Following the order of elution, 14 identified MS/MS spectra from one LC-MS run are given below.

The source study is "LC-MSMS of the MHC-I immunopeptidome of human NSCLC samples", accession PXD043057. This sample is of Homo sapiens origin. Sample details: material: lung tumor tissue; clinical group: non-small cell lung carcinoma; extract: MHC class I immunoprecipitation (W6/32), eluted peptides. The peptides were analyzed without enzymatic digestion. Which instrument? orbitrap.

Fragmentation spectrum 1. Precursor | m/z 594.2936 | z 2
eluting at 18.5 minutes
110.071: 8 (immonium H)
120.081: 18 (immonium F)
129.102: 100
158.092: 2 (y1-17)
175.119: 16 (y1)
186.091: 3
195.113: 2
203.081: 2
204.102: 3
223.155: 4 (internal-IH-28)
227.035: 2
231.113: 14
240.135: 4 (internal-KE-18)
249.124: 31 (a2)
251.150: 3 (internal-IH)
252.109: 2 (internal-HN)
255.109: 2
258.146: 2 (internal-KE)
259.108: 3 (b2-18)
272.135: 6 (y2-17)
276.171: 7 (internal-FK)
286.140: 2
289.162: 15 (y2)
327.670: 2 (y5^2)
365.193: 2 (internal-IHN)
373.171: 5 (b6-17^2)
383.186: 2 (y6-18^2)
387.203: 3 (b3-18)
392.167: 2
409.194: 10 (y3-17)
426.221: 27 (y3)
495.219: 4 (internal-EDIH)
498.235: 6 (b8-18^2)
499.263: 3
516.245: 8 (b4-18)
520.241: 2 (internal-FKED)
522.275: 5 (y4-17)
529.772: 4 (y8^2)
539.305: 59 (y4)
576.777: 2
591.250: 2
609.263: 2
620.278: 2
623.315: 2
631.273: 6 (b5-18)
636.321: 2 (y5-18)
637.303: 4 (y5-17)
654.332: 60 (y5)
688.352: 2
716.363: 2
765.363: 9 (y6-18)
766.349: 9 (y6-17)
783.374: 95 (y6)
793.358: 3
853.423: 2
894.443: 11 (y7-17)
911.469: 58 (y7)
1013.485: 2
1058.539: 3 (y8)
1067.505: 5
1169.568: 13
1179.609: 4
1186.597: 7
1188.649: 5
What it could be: {"EFKEDIHNR": "confident"}
Explained intensity: 73%; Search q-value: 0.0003; From protein: Transcription elongation factor A protein-like 9 (TCEAL9, Q9UHQ7)

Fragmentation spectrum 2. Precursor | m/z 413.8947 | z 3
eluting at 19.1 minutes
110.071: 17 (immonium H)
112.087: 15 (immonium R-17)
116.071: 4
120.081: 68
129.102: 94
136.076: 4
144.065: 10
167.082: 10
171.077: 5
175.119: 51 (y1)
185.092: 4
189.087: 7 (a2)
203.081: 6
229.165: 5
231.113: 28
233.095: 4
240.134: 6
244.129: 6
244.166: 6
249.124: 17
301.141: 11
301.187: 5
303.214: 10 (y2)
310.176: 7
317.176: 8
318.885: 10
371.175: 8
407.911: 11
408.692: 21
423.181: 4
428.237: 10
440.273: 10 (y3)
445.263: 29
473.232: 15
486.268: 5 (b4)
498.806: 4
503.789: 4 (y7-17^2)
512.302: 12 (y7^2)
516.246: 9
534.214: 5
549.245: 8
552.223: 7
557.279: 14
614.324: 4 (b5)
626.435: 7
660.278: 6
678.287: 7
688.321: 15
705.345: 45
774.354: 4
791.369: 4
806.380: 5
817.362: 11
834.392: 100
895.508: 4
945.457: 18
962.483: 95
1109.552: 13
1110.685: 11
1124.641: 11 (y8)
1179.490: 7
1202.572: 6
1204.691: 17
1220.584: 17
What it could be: {"DTLRQWHKR": "fairly confident"}
Explained intensity: 15%; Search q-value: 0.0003; From protein: Ras and Rab interactor 2 (RIN2, Q8WYP3)

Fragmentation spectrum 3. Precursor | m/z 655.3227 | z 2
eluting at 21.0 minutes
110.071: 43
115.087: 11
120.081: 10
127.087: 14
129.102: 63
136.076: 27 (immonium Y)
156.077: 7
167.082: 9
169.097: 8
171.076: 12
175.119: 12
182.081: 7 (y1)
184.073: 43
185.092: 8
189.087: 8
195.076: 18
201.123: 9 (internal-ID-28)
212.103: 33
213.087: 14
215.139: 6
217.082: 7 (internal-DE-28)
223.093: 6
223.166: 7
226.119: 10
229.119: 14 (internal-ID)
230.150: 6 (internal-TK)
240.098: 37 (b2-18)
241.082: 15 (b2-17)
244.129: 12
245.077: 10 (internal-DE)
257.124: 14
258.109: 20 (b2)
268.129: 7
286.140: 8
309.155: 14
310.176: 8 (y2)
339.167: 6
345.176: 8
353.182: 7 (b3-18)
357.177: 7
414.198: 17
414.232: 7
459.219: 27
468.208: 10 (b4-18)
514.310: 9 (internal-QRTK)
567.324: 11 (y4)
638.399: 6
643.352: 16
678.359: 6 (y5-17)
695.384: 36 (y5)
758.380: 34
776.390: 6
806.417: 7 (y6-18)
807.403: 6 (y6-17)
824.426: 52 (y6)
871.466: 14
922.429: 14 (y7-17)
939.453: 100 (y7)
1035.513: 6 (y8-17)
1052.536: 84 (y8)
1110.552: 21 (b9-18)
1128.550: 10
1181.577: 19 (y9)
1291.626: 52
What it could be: {"QEIDEQRTKY": "confident"}
Explained intensity: 48%; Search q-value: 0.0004; From protein: Cerebellar degeneration-related protein 2 (CDR2, Q01850)

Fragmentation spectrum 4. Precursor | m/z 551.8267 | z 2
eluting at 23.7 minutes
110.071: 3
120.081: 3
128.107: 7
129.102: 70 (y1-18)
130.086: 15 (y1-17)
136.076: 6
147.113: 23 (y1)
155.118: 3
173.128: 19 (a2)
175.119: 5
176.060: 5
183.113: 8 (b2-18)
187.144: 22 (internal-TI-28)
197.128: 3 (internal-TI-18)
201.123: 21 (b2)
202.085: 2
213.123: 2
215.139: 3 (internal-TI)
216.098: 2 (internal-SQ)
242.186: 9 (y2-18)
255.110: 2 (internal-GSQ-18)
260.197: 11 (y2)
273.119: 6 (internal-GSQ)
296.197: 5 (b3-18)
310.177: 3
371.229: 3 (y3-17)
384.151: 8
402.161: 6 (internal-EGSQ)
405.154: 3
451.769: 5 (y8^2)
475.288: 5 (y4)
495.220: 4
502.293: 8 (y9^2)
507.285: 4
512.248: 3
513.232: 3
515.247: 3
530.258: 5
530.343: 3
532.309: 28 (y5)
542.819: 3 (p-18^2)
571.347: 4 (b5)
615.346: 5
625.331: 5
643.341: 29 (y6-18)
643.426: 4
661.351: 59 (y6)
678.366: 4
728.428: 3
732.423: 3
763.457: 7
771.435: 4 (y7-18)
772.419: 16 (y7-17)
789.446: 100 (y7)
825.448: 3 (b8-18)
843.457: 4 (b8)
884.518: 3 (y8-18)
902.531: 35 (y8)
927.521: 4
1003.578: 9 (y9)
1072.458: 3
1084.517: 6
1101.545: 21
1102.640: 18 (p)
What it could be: {"VTIKEGSQLK": "confident"}
Explained intensity: 80%; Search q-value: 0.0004; From protein: NHP2-like protein 1 (SNU13, P55769)

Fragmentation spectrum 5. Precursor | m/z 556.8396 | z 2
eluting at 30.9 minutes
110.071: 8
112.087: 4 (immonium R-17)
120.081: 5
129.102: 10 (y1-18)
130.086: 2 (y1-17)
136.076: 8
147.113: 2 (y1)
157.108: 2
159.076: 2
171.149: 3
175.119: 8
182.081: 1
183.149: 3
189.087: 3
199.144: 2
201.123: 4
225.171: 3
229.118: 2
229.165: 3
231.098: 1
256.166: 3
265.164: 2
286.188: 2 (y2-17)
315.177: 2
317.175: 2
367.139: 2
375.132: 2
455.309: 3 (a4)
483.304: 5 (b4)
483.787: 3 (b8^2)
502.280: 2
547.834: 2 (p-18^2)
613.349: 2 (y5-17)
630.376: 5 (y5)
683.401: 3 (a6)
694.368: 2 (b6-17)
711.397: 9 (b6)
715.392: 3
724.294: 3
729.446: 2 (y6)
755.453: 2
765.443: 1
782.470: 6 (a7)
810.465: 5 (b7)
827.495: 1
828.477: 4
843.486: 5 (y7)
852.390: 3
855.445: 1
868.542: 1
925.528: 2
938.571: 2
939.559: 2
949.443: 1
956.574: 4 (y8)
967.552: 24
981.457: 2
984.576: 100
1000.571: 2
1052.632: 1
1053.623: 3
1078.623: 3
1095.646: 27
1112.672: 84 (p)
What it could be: {"RINVPMVRK": "fairly confident"}
Explained intensity: 38%; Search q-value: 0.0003; From protein: Rho GTPase-activating protein 7 (DLC1, Q96QB1)

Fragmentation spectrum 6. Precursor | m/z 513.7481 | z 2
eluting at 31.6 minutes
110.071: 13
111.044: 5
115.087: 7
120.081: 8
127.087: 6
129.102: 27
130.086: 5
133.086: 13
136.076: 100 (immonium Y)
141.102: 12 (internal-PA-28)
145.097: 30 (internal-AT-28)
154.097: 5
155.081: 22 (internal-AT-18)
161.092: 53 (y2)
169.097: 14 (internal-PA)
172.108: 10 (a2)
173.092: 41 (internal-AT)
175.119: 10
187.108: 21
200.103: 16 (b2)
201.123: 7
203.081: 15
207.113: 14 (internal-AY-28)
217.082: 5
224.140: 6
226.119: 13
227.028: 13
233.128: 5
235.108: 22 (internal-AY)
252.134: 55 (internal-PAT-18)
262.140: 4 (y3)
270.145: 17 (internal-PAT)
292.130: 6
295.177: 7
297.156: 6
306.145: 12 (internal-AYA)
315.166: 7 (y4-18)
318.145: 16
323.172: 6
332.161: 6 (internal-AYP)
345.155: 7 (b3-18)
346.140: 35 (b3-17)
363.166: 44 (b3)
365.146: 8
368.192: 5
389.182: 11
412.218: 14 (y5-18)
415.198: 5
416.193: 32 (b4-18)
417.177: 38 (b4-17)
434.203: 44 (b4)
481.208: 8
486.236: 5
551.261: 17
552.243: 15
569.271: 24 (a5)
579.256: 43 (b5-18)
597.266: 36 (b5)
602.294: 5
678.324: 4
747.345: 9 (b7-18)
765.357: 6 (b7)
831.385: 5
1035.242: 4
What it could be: {"QAYAYPATAA": "confident"}
Explained intensity: 71%; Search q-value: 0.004; From protein: Probable ATP-dependent RNA helicase DDX5 (DDX5, P17844)

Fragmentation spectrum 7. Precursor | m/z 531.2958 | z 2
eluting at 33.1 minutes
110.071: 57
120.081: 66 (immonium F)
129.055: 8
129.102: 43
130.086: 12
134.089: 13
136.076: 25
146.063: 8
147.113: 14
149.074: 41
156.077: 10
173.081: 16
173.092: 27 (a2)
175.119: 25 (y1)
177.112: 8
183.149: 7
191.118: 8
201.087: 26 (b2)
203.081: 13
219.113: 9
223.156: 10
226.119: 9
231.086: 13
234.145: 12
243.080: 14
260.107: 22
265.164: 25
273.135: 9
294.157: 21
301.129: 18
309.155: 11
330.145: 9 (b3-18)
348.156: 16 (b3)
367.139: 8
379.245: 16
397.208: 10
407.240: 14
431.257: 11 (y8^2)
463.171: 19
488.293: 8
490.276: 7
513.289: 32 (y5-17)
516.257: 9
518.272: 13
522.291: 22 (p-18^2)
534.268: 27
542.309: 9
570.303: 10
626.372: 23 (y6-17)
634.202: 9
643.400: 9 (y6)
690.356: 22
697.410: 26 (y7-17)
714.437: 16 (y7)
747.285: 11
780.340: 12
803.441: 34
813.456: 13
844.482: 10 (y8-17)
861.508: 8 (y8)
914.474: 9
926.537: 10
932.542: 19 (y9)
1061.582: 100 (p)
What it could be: {"EAFAIGARAR": "confident"}
Explained intensity: 38%; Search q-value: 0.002; From protein: Flotillin-1 (FLOT1, O75955)

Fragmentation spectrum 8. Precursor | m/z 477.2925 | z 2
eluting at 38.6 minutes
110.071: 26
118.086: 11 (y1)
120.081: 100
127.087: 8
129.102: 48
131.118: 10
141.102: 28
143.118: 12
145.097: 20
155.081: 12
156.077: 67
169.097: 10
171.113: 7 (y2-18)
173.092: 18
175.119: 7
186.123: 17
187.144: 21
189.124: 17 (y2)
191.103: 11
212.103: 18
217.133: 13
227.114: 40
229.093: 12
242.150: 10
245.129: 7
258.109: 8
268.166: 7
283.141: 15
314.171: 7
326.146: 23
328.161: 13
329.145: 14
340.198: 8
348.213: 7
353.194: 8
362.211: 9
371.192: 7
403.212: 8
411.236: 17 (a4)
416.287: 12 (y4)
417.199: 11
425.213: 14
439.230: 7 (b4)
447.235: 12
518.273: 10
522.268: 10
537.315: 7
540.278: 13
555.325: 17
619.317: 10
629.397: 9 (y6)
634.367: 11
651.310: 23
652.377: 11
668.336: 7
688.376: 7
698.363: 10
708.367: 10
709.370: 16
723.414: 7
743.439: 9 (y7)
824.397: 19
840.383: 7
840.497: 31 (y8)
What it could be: {"IPNNVKVAV": "fairly confident"}
Explained intensity: 12%; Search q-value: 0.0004

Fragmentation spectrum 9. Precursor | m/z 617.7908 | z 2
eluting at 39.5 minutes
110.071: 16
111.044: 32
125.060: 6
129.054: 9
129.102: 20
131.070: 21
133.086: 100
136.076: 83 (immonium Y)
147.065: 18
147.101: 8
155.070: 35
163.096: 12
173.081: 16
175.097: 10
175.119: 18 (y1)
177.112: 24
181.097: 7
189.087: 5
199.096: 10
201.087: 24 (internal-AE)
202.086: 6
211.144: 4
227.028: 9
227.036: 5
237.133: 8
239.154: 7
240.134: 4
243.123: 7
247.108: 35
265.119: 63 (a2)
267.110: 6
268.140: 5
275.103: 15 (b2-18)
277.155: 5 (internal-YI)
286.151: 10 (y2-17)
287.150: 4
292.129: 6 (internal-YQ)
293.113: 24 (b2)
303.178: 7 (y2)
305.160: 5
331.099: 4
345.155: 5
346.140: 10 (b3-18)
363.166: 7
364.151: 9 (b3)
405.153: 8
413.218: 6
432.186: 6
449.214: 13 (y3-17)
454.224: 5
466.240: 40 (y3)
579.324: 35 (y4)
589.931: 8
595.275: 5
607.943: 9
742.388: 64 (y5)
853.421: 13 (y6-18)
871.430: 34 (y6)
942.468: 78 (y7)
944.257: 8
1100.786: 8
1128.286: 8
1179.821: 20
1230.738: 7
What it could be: {"EYAEYIYQR": "confident"}
Explained intensity: 49%; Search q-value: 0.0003; From protein: Polypeptide N-acetylgalactosaminyltransferase 10 (GALNT10, Q86SR1)

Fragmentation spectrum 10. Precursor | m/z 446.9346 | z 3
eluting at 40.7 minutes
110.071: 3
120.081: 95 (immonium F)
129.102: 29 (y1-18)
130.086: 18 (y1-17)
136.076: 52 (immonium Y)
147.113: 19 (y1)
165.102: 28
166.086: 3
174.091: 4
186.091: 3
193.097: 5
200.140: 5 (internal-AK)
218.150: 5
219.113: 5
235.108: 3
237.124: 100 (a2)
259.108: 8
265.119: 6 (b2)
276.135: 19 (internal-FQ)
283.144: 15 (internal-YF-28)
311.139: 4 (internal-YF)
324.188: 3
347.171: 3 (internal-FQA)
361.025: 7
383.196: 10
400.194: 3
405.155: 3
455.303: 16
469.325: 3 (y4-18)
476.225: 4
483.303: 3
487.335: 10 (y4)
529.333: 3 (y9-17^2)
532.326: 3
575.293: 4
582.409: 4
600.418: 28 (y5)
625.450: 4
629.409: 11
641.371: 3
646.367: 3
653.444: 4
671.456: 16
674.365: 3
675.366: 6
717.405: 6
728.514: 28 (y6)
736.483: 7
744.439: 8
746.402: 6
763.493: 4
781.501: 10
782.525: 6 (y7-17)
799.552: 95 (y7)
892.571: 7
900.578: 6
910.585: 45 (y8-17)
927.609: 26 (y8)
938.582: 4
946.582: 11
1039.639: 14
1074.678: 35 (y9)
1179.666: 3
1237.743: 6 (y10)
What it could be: {"TYFQAKIRALK": "confident"}
Explained intensity: 71%; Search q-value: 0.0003; From protein: Sulfhydryl oxidase 1 (QSOX1, O00391)
Probable co-eluting peptide: FDGRVVAK [z=2] - y2 218.150, b4 476.225, b5 575.293, y6 629.409, b6 674.365, y7 744.439

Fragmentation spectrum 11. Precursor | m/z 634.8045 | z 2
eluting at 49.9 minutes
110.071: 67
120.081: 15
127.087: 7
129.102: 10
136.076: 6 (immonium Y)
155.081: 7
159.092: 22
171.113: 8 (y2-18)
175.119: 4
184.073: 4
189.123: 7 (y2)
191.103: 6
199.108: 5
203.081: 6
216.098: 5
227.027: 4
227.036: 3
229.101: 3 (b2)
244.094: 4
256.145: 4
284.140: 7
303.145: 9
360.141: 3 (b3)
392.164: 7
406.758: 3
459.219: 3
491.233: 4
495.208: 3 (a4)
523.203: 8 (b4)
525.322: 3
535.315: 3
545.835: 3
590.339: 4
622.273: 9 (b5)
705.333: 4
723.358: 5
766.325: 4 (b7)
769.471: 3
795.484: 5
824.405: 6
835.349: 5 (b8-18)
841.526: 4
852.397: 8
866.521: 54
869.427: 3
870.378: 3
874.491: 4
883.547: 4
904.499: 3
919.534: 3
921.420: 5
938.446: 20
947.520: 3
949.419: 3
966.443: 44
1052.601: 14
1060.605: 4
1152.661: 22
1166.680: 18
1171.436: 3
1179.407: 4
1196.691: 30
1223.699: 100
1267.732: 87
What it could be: {"MPMYVSGSQVVA": "fairly confident"}
Explained intensity: 8%; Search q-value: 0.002; From protein: MHC class II regulatory factor RFX1 (RFX1, P22670)

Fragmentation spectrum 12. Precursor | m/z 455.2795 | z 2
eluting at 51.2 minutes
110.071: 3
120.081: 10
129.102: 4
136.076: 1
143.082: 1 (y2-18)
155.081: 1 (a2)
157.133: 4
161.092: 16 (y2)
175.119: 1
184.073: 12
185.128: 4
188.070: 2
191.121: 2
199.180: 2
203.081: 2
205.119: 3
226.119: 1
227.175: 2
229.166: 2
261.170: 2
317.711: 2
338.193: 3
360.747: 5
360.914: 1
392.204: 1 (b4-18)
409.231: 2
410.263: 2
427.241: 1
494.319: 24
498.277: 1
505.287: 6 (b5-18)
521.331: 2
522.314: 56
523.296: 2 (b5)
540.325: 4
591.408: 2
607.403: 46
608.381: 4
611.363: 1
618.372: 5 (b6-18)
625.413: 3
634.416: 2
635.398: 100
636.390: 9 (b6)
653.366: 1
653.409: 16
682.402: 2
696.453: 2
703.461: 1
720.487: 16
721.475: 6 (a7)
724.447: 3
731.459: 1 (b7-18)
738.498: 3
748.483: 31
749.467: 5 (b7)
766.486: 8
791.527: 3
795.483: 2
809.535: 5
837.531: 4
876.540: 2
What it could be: {"[Gln->pyro-Glu]-QARALLLAA": "fairly confident"}
Explained intensity: 11%; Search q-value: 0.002; From protein: Serine protease HTRA3 (HTRA3, P83110)

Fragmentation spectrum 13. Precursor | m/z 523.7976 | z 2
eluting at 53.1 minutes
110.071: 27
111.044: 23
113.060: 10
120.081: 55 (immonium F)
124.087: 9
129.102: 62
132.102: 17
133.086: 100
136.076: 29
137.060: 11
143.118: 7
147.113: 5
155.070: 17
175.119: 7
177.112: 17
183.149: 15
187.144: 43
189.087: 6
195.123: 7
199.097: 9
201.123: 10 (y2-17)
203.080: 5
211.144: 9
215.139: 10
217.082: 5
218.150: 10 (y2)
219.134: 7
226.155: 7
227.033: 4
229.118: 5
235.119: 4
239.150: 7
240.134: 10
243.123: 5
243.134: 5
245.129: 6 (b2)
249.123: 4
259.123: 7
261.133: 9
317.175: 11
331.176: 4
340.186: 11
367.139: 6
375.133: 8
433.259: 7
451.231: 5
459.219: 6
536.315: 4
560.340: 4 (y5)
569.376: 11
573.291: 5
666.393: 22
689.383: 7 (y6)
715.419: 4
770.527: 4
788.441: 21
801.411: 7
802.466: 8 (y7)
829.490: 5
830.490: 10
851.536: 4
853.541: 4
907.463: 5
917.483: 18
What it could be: {"FPLELTQKA": "fairly confident"}
Explained intensity: 12%; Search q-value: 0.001; From protein: Centriolar satellite-associated tubulin polyglutamylase complex regulator 1 (CSTPP1, Q9H6J7)

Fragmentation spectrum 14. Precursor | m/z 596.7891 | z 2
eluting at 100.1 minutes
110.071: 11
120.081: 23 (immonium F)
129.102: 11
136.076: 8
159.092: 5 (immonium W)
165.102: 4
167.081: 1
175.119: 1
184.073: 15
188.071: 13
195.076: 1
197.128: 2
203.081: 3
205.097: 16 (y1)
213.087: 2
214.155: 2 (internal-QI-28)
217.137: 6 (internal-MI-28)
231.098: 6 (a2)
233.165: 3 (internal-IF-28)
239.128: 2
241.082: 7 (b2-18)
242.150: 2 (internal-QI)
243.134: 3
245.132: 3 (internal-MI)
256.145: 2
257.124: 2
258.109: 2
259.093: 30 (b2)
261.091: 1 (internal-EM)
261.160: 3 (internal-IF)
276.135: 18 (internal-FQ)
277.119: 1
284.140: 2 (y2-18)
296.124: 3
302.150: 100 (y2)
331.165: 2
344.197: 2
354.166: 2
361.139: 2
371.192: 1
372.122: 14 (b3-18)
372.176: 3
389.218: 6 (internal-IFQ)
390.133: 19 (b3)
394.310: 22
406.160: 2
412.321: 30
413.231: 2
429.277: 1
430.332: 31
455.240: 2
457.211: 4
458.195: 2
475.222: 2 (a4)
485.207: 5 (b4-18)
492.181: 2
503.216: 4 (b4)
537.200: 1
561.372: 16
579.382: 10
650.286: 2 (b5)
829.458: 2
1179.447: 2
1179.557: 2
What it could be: {"EEMIFQIPW": "confident"}
Explained intensity: 55%; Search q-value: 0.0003; From protein: Interferon regulatory factor 1 (IRF1, P10914)